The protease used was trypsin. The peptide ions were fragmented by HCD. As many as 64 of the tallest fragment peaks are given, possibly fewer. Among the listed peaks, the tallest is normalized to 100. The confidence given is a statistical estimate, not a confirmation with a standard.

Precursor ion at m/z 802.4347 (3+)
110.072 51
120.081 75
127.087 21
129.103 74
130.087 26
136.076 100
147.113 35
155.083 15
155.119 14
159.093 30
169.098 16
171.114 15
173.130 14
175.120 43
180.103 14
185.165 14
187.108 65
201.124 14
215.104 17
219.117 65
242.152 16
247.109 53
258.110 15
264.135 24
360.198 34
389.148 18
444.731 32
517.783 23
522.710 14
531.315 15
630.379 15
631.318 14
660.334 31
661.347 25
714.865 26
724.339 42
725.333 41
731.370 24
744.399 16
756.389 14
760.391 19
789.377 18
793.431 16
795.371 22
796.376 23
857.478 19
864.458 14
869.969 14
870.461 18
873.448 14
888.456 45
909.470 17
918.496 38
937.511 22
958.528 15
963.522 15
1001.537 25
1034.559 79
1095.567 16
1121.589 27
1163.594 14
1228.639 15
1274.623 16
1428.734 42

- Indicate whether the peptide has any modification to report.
  Yes, oxidation on M1.

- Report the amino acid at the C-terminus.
  The residue is lysine (K).

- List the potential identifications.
  M[Oxidation]LKEELQLLQEPGSYVGEVVK
Conf.: 0.90

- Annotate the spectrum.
  129.103 = y1-18, 130.087 = y1-17, 136.076 = imm. Y, 147.113 = y1, 173.130 = y3(2+), 444.731 = b7(2+), 517.783 = y10(2+), 531.315 = y5, 630.379 = y6, 760.391 = b6, 793.431 = y7, 888.456 = b7, 937.511 = y9, 1001.537 = b8, 1034.559 = y10, 1121.589 = b20-17(2+), 1163.594 = y11, 1274.623 = y12-17